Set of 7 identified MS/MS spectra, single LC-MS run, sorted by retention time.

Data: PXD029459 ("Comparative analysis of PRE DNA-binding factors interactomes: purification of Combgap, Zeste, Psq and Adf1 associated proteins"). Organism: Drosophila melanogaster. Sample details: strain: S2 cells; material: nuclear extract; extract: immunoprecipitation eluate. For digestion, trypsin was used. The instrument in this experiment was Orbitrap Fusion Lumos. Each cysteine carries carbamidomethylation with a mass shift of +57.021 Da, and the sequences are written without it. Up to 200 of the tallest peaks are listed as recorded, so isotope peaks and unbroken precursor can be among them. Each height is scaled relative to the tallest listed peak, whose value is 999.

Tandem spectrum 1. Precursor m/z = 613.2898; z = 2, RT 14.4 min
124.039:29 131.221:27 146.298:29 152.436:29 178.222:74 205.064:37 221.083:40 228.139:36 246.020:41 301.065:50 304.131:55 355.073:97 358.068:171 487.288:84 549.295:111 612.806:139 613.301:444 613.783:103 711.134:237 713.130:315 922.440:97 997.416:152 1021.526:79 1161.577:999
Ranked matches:
1. GM[Oxidation]VM[Oxidation]CKPGSVK, 90%
Molecular formula: C49H88N14O16S3 | Monoisotopic mass: 1224.5665 Da | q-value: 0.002 | Precursor neutral mass: 1224.565 Da | Stretches of unproven order: G1-M2, M4-K6, P7-K11
Fragment ions:
  205.064 b2
  304.131 b3
  487.288 y5
  922.440 y8
  1021.526 y9

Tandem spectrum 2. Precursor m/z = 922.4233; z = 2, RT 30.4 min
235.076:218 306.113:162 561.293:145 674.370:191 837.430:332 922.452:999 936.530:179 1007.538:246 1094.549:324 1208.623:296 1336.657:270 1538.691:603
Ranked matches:
1. M[Oxidation]SASDQNSAVYLTDTPK, 99%
Molecular formula: C76H122N20O31S | Monoisotopic mass: 1842.8306 Da | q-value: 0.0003 | Precursor neutral mass: 1842.832 Da | Stretches of unproven order: M1-S2, S4-D5, N7-S8, A9-V10, T13-K17
Fragment ions:
  235.076 b2
  306.113 b3
  561.293 y5
  674.370 y6
  837.430 y7
  1007.538 y9
  1208.623 y11
  1336.657 y12

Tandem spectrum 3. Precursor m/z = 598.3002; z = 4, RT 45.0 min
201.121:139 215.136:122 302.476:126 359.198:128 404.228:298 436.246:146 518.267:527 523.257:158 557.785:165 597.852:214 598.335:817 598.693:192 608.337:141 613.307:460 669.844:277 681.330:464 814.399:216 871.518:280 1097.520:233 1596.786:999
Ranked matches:
1. GKDVVHQM[Oxidation]SVQLEELYNGATR, 90%
Molecular formula: C101H164N30O35S | Monoisotopic mass: 2389.1696 Da | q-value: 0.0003 | Precursor neutral mass: 2389.172 Da | Stretches of unproven order: G1-V10, G18-R21
Fragment ions:
  404.228 y4
  518.267 y5
  613.307 b11^2
  669.844 b12^2
  681.330 y6
  1097.520 b10
  1596.786 b14

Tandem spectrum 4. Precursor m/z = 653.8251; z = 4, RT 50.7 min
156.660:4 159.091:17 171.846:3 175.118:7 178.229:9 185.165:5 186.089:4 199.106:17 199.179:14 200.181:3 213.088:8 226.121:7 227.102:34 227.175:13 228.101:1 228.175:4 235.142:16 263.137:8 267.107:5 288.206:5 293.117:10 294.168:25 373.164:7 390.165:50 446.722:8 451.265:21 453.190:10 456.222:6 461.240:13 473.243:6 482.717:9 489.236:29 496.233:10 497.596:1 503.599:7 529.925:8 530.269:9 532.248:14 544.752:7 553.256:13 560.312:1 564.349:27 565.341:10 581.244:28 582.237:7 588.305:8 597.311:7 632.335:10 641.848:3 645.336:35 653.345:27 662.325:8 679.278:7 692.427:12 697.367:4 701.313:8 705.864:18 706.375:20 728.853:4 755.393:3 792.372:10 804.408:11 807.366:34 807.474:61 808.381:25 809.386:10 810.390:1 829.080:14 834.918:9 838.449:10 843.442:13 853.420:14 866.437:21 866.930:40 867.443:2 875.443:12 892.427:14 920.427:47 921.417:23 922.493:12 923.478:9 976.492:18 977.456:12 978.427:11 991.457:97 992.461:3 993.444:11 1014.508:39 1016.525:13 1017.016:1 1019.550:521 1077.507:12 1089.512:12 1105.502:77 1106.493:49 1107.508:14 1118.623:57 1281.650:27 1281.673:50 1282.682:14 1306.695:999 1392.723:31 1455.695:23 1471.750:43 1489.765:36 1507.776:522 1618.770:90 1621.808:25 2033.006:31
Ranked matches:
1. GAWEHPEIANPEYVPDDKLYLR, 99%
Molecular formula: C120H174N30O36 | Monoisotopic mass: 2611.2707 Da | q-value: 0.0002 | Precursor neutral mass: 2611.271 Da | Stretches of unproven order: G1-H5, P6-I8, D17-K18
Fragment ions:
  159.091 imm(W)
  175.118 y1
  199.106 internal PE-CO
  213.088 internal PD
  227.102 internal PE
  235.142 internal YV-CO
  263.137 internal YV
  267.107 internal EH
  288.206 y2
  390.165 internal PEY
  451.265 y3
  453.190 internal WEH
  489.236 internal PEYV
  496.233 b9^2
  553.256 b10^2
  564.349 y4
  581.244 b5
  632.335 y10-H2O^2
  701.313 internal PEYVPD
  705.864 y11^2
  807.474 y6
  892.427 a8
  920.427 b8
  922.493 y7
  991.457 b9
  992.461 b9 M+1
  1016.525 y17^2
  1019.550 y8
  1077.507 a10
  1105.502 b10
  1118.623 y9
  1281.673 y10
  1282.682 y10 M+1
  1392.723 y11-H2O
  1489.765 y12-H2O
  1507.776 y12
  1621.808 y13

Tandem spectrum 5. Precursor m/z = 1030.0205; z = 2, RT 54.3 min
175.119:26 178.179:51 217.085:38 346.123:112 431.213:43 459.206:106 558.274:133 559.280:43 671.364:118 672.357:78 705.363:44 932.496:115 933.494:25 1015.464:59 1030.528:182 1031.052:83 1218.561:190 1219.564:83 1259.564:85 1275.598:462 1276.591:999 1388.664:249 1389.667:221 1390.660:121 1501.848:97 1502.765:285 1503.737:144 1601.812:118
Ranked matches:
1. TDEIVLIGGNDNITNDVTR, 99%
Molecular formula: C85H143N25O34 | Monoisotopic mass: 2058.0229 Da | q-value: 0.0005 | Precursor neutral mass: 2058.026 Da | Stretches of unproven order: T1-D2, G9-D11, N12-I13, T14-T18
Fragment ions:
  175.119 y1
  217.085 b2
  346.123 b3
  431.213 a4
  459.206 b4
  558.274 b5
  559.280 b5 M+1
  671.364 b6
  705.363 y6
  932.496 y8
  933.494 y8 M+1
  1218.561 y11
  1219.564 y11 M+1
  1275.598 y12
  1388.664 y13
  1389.667 y13 M+1
  1390.660 y13 M+2

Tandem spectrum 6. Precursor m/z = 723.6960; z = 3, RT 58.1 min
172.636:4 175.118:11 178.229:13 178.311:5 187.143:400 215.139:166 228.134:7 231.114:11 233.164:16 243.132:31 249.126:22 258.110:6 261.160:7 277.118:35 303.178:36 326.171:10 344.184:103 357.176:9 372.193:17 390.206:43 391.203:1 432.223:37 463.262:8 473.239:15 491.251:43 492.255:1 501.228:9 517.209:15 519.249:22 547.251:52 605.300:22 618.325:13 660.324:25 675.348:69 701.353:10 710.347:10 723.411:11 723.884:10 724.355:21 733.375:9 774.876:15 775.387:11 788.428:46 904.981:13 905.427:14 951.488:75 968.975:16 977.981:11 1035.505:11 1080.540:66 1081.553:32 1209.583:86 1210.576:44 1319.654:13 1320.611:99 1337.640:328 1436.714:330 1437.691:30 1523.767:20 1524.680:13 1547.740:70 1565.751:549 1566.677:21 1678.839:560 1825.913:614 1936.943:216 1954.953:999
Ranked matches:
1. TLEFIEVQEEYIKDEQR, 99%
Molecular formula: C96H149N23O34 | Monoisotopic mass: 2168.0637 Da | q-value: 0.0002 | Precursor neutral mass: 2168.066 Da | Stretches of unproven order: T1-L2
Fragment ions:
  175.118 y1
  187.143 a2
  215.139 b2
  228.134 internal VQ
  233.164 internal FI-CO
  249.126 internal EF-CO
  258.110 internal QE
  261.160 internal FI
  277.118 internal EF
  303.178 y2
  326.171 b3-H2O
  344.184 b3
  372.193 internal LEF-H2O
  390.206 internal LEF
  432.223 y3
  463.262 a4
  473.239 b4-H2O
  491.251 b4
  492.255 b4 M+1
  519.249 internal EFIE
  547.251 y4
  605.300 y9^2
  660.324 y10-H2O^2
  675.348 y5
  710.347 y11-NH3^2
  733.375 b6
  774.876 y12-NH3^2
  788.428 y6
  951.488 y7
  968.975 y15-H2O^2
  977.981 y15^2
  1080.540 y8
  1081.553 y8 M+1
  1209.583 y9
  1210.576 y9 M+1
  1320.611 y10-NH3
  1337.640 y10
  1436.714 y11
  1547.740 y12-H2O
  1565.751 y12
  1678.839 y13
  1825.913 y14
  1936.943 y15-H2O
  1954.953 y15

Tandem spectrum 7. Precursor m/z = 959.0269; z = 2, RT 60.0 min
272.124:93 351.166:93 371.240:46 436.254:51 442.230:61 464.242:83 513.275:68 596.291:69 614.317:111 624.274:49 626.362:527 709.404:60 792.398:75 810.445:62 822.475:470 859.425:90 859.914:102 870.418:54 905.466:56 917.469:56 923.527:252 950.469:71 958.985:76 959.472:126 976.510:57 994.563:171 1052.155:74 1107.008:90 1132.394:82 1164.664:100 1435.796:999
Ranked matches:
1. [Gln->pyro-Glu]-QLGSLPSSGLATPVPGTPVR, 90%
Molecular formula: C85H141N23O27 | Monoisotopic mass: 1916.0367 Da | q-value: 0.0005 | Precursor neutral mass: 1916.039 Da | Stretches of unproven order: Q1-L5, P6-S8, G9-L10, P13-V14, P15-T17, P18-R20
Fragment ions:
  272.124 internal PSS
  351.166 b4-H2O
  371.240 y3
  442.230 internal PSSGL
  464.242 b5-H2O
  626.362 y6
  709.404 y15-H2O^2
  792.398 b9-H2O
  822.475 y8
  905.466 b10-H2O
  923.527 y9
  976.510 b11-H2O
  994.563 y10
  1164.664 y12
  1435.796 y15